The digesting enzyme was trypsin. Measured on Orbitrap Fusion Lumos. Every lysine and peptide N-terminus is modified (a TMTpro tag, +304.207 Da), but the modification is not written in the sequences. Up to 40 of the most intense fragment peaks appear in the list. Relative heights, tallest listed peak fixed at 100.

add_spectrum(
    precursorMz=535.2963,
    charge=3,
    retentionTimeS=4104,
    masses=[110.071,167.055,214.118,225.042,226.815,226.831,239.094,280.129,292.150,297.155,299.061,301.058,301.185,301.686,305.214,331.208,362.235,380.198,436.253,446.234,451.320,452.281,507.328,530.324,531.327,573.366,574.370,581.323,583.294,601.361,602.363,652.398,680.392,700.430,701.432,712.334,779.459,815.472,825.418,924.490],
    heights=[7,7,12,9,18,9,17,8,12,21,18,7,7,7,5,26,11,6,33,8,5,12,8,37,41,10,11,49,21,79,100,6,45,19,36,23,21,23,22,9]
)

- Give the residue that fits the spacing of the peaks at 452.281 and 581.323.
  The interval measures 129.042 and matches glutamate (E), residue mass 129.043.

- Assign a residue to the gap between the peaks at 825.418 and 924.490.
  Peak-to-peak difference 99.072; matches valine (V), residue mass 99.068.

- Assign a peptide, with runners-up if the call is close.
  {"FEVVLEHN[+0.9840]GVR": "99%"}

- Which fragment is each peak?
  - y3, 331.208
- y4, 446.234
- y5, 583.294
- y5²⁺, 292.150
- y6, 712.334
- y7, 825.418
- y8, 924.490
- b1, 452.281
- b2, 581.323
- b3, 680.392
- b4, 779.459
- a3, 652.398
- imm H, 110.071
- cleaved tag, 305.214

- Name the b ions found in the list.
  b1, b2, b3 and b4.

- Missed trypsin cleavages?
  The peptide contains none.

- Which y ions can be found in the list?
  y3, y4, y5, y6, y7 and y8.

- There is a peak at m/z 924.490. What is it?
  m/z 924.490 is due to y8, that is, the last 8 residues (VLEHNGVR), charge 1+.